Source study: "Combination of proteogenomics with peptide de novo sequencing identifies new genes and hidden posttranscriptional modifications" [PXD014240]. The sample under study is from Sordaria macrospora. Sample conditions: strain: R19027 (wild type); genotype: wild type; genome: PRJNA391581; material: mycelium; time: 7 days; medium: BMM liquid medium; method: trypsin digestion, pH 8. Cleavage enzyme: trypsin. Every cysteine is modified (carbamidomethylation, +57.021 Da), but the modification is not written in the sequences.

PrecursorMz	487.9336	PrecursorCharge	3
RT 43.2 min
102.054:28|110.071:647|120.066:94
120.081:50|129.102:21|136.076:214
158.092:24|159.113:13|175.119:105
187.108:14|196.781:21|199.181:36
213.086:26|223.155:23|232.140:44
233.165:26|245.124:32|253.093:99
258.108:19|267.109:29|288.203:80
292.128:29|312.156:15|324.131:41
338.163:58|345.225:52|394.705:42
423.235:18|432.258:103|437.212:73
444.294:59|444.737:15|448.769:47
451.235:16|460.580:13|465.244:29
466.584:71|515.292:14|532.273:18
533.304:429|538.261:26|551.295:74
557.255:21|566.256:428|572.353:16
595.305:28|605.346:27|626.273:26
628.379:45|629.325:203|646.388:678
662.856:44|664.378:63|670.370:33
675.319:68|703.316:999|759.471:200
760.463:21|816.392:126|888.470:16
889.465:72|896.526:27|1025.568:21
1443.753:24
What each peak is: 102.054 (imm. E), 110.071 (imm. H), 158.092 (y1-NH3), 175.119 (y1), 245.124 (y2-NH3), 253.093 (b2), 267.109 (internal EH), 324.131 (b3), 432.258 (y4), 437.212 (b4), 448.769 (y8^2), 465.244 (b8^2), 515.292 (y5-H2O), 533.304 (y5), 538.261 (a5), 566.256 (b5), 605.346 (y11^2), 628.379 (y6-H2O), 646.388 (y6), 662.856 (y12^2), 675.319 (a6), 703.316 (b6), 759.471 (y7), 816.392 (b7), 896.526 (y8), 1025.568 (y9)
Best match: HDAIEHILTGISR (confidence 0.99)
Modified residues: none
Monoisotopic mass: 1460.7736 Da
Precursor mass error: +3.7 ppm
Backbone bonds with an ion: 10 of 12
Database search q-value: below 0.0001
Source protein: C-CAP/cofactor C-like domain-containing protein (SMACR_03695, A0A8S9A1S2)
Protein's organism: Sordaria macrospora
Precursor neutral mass: 1460.779 Da
Order taken from the database: G10-S12
Further peaks fit a co-eluting peptide: M(+15.99)PDVISHIQTFR, 3+, precursor 487.25. Ions: 423.235 (y3), 551.295 (y4), 664.378 (y5), 888.470 (y7)